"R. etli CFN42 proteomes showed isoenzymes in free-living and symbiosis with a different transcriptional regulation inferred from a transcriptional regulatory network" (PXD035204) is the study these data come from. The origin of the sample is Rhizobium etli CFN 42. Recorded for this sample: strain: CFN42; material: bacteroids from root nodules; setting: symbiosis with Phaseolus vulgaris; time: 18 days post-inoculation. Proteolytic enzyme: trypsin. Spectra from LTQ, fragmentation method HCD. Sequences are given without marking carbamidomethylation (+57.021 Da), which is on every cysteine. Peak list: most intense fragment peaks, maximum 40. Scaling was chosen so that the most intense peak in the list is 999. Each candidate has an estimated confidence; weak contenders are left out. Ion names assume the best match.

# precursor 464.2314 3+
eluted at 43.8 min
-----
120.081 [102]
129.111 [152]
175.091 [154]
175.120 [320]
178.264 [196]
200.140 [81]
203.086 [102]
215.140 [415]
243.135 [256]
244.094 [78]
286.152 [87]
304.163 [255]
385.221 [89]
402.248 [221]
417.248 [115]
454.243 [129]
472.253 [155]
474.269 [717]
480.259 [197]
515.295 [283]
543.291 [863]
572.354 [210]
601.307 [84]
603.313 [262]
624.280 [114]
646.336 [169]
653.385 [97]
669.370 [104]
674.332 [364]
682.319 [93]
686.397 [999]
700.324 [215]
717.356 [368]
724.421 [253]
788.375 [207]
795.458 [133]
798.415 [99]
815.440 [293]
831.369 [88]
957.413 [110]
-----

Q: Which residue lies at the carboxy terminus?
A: Arginine (R)

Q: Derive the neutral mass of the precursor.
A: In daltons, 1389.672, from (m/z − 1.00728) × 3.

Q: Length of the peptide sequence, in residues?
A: Peptide length = 12 residues.

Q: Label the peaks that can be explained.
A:
| m/z | ion |
|---|---|
| 175.120 | y1 +R |
| 304.163 | y2 +E |
| 417.248 | y3 +I |
| 474.269 | y4 +G |
| 603.313 | y5 +E |
| 717.356 | y6 +N |
| 286.152 | b2 +RE |
| 385.221 | b3 +V |
| 472.253 | b4 +S |
| 543.291 | b5 +A |
| 674.332 | b6 +M |
| 788.375 | b7 +N |
| 700.324 | y6-NH3 |
| 831.369 | y7-NH3 |
| 454.243 | b4-H2O |
| 957.413 | b9-NH3 |
| 515.295 | a5 |
| 646.336 | a6 |
| 175.091 | internal AM-CO |
| 203.086 | internal AM |
| 244.094 | internal NE |

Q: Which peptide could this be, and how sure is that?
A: REVSAMNEGIER (near certain, 99%)
Looks chimeric with: LENGIVQR [z=2] - b2 243.135, y3 402.248, y5 572.354, y6 686.397, y7 815.440